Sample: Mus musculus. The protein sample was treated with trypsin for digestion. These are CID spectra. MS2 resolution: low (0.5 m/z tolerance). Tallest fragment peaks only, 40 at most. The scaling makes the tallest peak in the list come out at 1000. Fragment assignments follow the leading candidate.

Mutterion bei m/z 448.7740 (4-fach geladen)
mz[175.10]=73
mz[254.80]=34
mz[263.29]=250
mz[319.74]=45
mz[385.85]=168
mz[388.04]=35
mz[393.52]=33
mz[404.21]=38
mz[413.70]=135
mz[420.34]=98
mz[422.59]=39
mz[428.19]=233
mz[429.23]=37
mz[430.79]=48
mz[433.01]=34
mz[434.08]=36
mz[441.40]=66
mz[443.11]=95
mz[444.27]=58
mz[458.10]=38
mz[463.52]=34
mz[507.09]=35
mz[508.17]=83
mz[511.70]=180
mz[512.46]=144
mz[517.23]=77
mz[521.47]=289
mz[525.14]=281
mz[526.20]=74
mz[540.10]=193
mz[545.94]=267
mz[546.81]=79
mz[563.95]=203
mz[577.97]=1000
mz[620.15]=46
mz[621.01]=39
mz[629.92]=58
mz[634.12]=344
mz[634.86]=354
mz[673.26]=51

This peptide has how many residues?
Number of residues: 14.

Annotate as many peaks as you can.
175.10 y1
428.19 y3
525.14 y4
263.29 y4++
511.70 y9++
404.21 b2
517.23 b3
385.85 b5++
521.47 b8++
577.97 b9++
634.86 b10++
540.10 b13+++
508.17 y4-NH3
429.23 y3 isotope
526.20 y4 isotope

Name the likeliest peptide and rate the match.
1. [+229.1629]-SSLPRPSSILPPRR - near certain

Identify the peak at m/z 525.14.
That peak, m/z 525.14, is y4: the last 4 residues (PPRR), charge 1+.

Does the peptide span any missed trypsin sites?
1: after R13.

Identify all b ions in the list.
b2, b3, b5, b8, b9, b10 and b13.